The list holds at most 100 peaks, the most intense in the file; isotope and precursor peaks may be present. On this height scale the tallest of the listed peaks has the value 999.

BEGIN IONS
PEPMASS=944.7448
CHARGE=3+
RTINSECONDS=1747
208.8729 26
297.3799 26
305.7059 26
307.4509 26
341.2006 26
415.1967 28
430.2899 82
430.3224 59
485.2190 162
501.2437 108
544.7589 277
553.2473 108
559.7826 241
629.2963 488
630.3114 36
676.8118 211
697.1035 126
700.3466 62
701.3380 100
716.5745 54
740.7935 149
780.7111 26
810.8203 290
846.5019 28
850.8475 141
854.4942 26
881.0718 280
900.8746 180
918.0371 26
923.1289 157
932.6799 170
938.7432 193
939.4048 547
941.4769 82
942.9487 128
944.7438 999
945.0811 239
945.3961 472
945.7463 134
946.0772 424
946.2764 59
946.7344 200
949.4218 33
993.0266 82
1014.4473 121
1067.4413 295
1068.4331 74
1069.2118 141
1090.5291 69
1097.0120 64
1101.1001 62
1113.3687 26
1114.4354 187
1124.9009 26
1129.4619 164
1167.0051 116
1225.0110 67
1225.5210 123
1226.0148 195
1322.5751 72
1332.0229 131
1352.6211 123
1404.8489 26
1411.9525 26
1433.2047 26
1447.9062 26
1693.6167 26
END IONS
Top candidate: NHEGYLSETDGNYTYM(+15.99)LQAQDPNR (probable)
Modifications: oxidation on M16; Calculated monoisotopic mass: 2831.2093 Da; Error: +1.2 ppm; Explained intensity: 31%; Backbone bonds with an ion: 6 of 23; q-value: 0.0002; Stretches of unproven order: N1-Y13, T14-Y15, L17-Q18, D21-R24
Fragment matches:
501.2437 y(4)
629.2963 y(5)
700.3466 y(6)
941.4769 y(8)
544.7589 y(9)²⁺
1352.6211 y(11)
676.8118 y(11)²⁺
740.7935 b(13)²⁺
938.7432 precursor-H2O³⁺
944.7438 precursor³⁺
945.0811 precursor³⁺ isotope

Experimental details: organism=Mycobacterium phage Bxb1. Conditions of this sample: material: purified phage particles; extract: SDS lysate, S-trap tryptic digest. Peptides were produced with trypsin as the protease. Data were collected on timsTOF Pro 2.